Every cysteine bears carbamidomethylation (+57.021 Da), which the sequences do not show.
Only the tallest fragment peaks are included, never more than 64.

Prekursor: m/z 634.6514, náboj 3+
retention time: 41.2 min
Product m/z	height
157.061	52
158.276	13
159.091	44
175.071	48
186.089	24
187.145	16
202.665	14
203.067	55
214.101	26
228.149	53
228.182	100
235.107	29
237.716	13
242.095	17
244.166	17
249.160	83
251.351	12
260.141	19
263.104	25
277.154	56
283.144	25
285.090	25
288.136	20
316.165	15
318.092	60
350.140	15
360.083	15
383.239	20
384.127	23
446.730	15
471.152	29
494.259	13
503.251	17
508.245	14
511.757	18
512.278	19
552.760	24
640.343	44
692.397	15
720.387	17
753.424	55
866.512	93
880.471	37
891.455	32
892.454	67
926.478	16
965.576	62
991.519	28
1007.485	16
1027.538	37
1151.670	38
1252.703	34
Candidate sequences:
1) SDDFGQTWVLIQEHVK (secure, 99%)
Mods: none; Precursor mass error: +0.2 ppm; Explained intensity: 34%; Cleavages seen: 10 of 15; From protein: Sortilin-related receptor (SORL1, A0A3Q2H916)
Labelled peaks: 383.239 [y3], 512.278 [y4], 640.343 [y5], 753.424 [y6], 866.512 [y7], 965.576 [y8], 1151.670 [y9], 1252.703 [y10], 203.067 [b2], 318.092 [b3], 175.071 [a2], 159.091 [Imm-W]

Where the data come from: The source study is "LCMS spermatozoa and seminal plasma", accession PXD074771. organism=Equus caballus. Conditions of this sample: material: spermatozoa (semen pellet). The digestion used trypsin. The instrument was Q Exactive HF, and the fragmentation method was HCD.